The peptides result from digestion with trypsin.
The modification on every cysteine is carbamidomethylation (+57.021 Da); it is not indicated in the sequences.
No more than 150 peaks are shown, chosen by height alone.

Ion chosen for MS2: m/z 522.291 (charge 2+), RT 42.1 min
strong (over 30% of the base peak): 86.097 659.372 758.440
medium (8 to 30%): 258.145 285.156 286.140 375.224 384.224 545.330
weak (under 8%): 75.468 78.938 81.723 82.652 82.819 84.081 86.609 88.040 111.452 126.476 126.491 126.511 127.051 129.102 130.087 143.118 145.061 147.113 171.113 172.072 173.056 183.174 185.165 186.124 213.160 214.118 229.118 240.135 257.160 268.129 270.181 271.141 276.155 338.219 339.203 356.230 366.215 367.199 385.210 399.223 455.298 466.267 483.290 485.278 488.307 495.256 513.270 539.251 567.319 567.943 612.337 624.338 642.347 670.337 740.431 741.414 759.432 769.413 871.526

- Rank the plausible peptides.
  {"DGIVNGLVEK": 0.99}

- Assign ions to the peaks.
  147.113 y1 +K, 276.155 y2 +E, 375.224 y3 +V, 488.307 y4 +L, 545.330 y5 +G, 659.372 y6 +N, 758.440 y7 +V, 871.526 y8 +I, 173.056 b2 +DG, 286.140 b3 +I, 385.210 b4 +V, 129.102 y1-H2O, 130.087 y1-NH3, 642.347 y6-NH3, 740.431 y7-H2O, 741.414 y7-NH3, 268.129 b3-H2O, 367.199 b4-H2O, 539.251 b6-NH3, 88.040 a1, 145.061 a2, 258.145 a3, 143.118 int GI-CO, 171.113 int GI, 172.072 int NG, 185.165 int IV-CO, 186.124 int VN-CO, 213.160 int IV, 214.118 int VN, 229.118 int VE, 270.181 int GIV, 271.141 int VNG, 285.156 int NGL, 384.224 int GIVN, 399.223 int GLVE, 84.081 imm K-NH3, 86.097 imm L/I

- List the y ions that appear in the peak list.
  y1, y2, y3, y4, y5, y6, y7 and y8.